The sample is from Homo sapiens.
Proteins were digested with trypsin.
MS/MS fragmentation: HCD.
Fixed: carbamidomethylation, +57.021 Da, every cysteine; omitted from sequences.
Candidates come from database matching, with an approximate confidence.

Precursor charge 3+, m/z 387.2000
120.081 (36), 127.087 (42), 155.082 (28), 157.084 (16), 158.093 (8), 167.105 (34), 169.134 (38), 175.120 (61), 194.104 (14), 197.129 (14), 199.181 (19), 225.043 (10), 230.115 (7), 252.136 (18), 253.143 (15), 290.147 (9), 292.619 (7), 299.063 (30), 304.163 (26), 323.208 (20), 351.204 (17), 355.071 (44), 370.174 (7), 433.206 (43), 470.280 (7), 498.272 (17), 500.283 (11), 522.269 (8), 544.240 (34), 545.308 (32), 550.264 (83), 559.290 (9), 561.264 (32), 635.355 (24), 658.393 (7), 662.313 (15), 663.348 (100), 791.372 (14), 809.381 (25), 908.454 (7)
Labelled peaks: 175.120 y1 +R; 304.163 y2 +E; 433.206 y3 +E; 561.264 y4 +Q; 662.313 y5 +T; 809.381 y6 +F; 908.454 y7 +V; 155.082 b2 +GP; 252.136 b3 +P; 351.204 b4 +V; 498.272 b5 +F; 158.093 y1-NH3; 544.240 y4-NH3; 791.372 y6-H2O; 127.087 a2; 323.208 a4; 470.280 a5; 169.134 internal PV-CO; 197.129 internal PV; 230.115 internal TQ; 120.081 immonium F
Matches:
1) GPPVFTQEER (highly likely)
PTMs: none | Molecular formula: C51H78N14O17 | Calculated monoisotopic mass: 1158.5669 Da | Matched intensity: 52% | Cleavages seen: 8 of 9 | Source protein: Ethanolamine-phosphate cytidylyltransferase (PCYT2, Q99447) | Protein positions: 67-76 | Taxon: Homo sapiens | Measured neutral mass: 1158.578 Da | Order not fixed by the main ion series: G1-P2